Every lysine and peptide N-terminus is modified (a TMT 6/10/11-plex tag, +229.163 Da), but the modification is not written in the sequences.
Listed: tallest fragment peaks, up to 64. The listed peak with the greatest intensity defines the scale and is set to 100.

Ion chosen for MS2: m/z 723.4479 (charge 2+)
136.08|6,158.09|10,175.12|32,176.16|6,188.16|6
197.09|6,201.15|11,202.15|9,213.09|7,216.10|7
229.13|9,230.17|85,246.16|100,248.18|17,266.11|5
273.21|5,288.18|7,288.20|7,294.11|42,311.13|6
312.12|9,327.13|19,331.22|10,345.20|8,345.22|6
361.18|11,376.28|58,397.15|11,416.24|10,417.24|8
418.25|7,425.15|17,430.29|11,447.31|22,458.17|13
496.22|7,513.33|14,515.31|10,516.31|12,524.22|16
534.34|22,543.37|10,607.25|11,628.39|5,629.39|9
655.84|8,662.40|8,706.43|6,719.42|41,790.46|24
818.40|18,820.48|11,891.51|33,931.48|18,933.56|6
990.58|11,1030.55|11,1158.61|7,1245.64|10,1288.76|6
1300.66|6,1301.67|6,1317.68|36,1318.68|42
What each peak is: 376.28 y1 +K; 513.33 y2 +H; 331.22 b1 +T; 430.29 b2 +V; 543.37 b3 +I; 706.43 b4 +Y; 820.48 b5 +N; 933.56 b6 +I; 136.08 imm Y; 230.17 intact tag
Ranking:
1) TVIYNIHK (confidence 0.90)
Calculated monoisotopic mass: 1444.8808 Da; Intensity explained: 21%; Backbone bonds with an ion: 7 of 7; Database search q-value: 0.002; Order taken from the database: none

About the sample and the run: Species: Drosophila melanogaster. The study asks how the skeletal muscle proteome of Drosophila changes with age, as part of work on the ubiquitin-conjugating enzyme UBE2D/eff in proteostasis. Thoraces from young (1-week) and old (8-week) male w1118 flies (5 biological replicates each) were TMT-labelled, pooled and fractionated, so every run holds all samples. Digestion was done with trypsin. The fragmentation method was HCD, and the measurements were made on Orbitrap Fusion.